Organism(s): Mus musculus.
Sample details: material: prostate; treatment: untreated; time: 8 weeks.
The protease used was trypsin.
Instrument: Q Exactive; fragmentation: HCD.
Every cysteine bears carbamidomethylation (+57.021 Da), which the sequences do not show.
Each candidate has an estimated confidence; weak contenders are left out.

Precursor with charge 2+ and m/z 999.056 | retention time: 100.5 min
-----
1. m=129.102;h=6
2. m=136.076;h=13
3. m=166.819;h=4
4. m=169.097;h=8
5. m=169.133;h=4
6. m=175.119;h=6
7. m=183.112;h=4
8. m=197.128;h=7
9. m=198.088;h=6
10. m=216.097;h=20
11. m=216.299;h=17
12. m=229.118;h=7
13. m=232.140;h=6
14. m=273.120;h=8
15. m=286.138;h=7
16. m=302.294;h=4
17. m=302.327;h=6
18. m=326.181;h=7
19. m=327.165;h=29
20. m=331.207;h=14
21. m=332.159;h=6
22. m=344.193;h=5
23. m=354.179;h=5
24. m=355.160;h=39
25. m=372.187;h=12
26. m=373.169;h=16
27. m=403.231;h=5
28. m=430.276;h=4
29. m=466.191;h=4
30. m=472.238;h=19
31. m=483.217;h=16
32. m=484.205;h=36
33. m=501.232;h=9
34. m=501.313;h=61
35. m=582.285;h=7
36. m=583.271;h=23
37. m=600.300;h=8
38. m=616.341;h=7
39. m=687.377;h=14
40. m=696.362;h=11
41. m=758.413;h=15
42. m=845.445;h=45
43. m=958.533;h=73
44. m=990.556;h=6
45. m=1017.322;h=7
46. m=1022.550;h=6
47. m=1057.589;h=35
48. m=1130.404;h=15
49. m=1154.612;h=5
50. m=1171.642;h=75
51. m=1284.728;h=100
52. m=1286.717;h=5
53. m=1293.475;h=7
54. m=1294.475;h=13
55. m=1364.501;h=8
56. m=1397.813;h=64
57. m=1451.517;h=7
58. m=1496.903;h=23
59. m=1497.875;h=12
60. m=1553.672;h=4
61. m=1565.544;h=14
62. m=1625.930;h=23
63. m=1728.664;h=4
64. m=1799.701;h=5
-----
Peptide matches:
1. QSGVEVILNVISAADAVVGR (0.99)
Elemental formula: C86H149N25O29; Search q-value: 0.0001; Protein match: Protein-glutamine gamma-glutamyltransferase 4 (Tgm4, Q8BZH1); Residues: 92-111; Neutral mass: 1996.097 Da
Fragment matches: [(1284.728, "y13"), (1171.642, "y12"), (958.533, "y10"), (1397.813, "y14"), (501.313, "y5"), (845.445, "y9"), (355.160, "b4-NH3"), (484.205, "b5-NH3"), (1057.589, "y11"), (583.271, "b6-NH3"), (1625.930, "y16"), (216.097, "b2"), (483.217, "b5-H2O"), (373.169, "int(SGVE)"), (758.413, "y8"), (331.207, "y3"), (687.377, "y7"), (372.187, "b4"), (696.362, "b7-NH3"), (501.232, "b5"), (273.120, "b3"), (600.300, "b6"), (229.118, "int(VE)"), (616.341, "y6"), (286.138, "int(GVE)"), (582.285, "b6-H2O"), (1022.550, "b10-NH3"), (232.140, "y2"), (198.088, "b2-H2O"), (175.119, "y1"), (344.193, "a4"), (1154.612, "y12-NH3"), (354.179, "b4-H2O"), (430.276, "y4")]